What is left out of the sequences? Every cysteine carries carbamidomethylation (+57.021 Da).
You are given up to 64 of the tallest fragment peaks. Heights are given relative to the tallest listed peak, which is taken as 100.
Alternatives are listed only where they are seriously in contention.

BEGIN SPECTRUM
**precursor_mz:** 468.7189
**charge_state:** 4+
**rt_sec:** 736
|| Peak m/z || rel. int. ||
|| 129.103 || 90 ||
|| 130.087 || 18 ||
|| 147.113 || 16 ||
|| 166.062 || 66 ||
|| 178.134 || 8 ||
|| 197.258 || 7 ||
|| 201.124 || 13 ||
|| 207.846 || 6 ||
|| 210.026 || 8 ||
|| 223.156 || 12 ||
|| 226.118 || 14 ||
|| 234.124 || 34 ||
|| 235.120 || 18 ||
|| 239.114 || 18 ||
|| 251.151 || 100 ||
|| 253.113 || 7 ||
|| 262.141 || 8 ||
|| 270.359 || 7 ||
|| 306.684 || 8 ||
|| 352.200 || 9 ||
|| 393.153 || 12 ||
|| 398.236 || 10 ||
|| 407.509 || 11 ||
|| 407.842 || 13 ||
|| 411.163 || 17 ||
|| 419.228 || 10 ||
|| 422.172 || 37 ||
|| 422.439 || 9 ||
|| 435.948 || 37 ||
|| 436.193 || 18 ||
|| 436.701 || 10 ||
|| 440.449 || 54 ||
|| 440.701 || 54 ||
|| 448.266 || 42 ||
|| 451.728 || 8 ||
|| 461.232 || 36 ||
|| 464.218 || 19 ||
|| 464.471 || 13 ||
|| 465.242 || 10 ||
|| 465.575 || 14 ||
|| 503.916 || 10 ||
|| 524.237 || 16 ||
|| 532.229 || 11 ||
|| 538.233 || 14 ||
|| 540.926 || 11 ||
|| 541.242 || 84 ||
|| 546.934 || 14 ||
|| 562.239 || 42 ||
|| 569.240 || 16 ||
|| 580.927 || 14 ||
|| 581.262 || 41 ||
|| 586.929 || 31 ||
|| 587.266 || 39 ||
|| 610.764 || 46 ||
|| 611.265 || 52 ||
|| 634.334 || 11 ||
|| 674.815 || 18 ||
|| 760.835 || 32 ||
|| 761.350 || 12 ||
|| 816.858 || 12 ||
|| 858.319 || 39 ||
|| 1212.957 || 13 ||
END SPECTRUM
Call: IHTGDKPHKCEFCDK - 0.99
Modified residues: only the fixed ones; Formula: C79H122N24O25S2; Monoisotopic mass: 1870.8454 Da; Share of listed intensity explained: 60%; Bond coverage: 11 of 14; From protein: Zinc finger protein 64 (ZFP64, Q9NTW7); Location: 323-337; Organism: Homo sapiens; Order not fixed by the main ion series: G4-D5, H8-K9, C10-E11
Fragment annotation:
mz,ion
129.103,y1-H2O
130.087,y1-NH3
147.113,y1
223.156,a2
251.151,b2
262.141,y2
352.200,b3
407.509,y9 3+
407.842,y9 3+ isotope
411.163,HTGD internal
422.172,y3
440.449,y14 4+
440.701,y14 4+ isotope
464.218,p-H2O 4+
464.471,p-H2O 4+ isotope
541.242,y13 3+
562.239,y8 2+
569.240,y4
586.929,y14 3+
587.266,y14 3+ isotope
610.764,y9 2+
611.265,y9 2+ isotope
634.334,b6-H2O
674.815,y10 2+
760.835,y12 2+
858.319,y6

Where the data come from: The sample material stems from Homo sapiens. Sample details: treatment: SP1 motif DNA; method: label-free; reduction/alkylation: DTT and iodoacetamide. Digestion: trypsin. The method of fragmentation was HCD.